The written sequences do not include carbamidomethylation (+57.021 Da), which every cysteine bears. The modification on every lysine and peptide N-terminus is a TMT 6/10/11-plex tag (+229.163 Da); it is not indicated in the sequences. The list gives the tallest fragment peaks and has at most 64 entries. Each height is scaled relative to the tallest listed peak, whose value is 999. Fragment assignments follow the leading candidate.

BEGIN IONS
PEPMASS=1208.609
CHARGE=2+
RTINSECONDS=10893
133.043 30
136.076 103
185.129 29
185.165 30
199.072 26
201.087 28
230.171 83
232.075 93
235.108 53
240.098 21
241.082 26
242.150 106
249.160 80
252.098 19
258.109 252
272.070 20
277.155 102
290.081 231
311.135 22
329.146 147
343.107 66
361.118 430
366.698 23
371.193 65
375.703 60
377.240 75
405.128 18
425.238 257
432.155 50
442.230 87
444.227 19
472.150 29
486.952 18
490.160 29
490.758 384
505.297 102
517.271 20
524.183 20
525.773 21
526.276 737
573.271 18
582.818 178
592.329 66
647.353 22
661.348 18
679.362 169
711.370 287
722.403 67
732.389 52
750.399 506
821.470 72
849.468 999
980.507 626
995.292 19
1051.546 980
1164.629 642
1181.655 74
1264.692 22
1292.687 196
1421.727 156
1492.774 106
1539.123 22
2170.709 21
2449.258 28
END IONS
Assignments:
ion	m/z
b1 +F	377.240
b2 +Q	505.297
b3 +S	592.329
b4 +S	679.362
b5 +A	750.399
b6 +V	849.468
b7 +M	980.507
b8 +A	1051.546
b9 +L	1164.629
b10 +Q	1292.687
b11 +E	1421.727
b12 +A	1492.774
b4-H2O	661.348
b5-H2O	732.389
a5	722.403
a6	821.470
a10	1264.692
int AL	185.129
int EA	201.087
int AC	232.075
int AY	235.108
int QE-H2O	240.098
int LQ	242.150
int YL-CO	249.160
int QE	258.109
int CE-H2O	272.070
int YL	277.155
int CE	290.081
int QEA-H2O	311.135
int QEA	329.146
int EAC-H2O	343.107
int EAC	361.118
int LQE	371.193
int ACEA	432.155
int ALQE	442.230
int MALQ	444.227
int EACE	490.160
int CEAY	524.183
immonium C(cam)	133.043
immonium Y	136.076
cleaved tag	230.171
Possible identities:
- FQSSAVMALQEACEAYLVGL, 99%
Molecular formula: C104[13C]4H171N24[15N]O33S2 | Explained intensity: 75% | Bonds covered: 12 of 19 | From protein: Histone H3.1 (H3C1, P68431) | Protein's organism: Homo sapiens | Cleavage: one end was not made by the enzyme

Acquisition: Taxon: Homo sapiens. Sample conditions: material: lung tissue; clinical group: never-smoker lung adenocarcinoma without EGFR or ALK alteration; extract: tryptic peptides, high-pH reversed-phase fraction, global proteome; fraction: 24. The proteins underwent trypsin digestion. Run on Q Exactive, fragmented with HCD.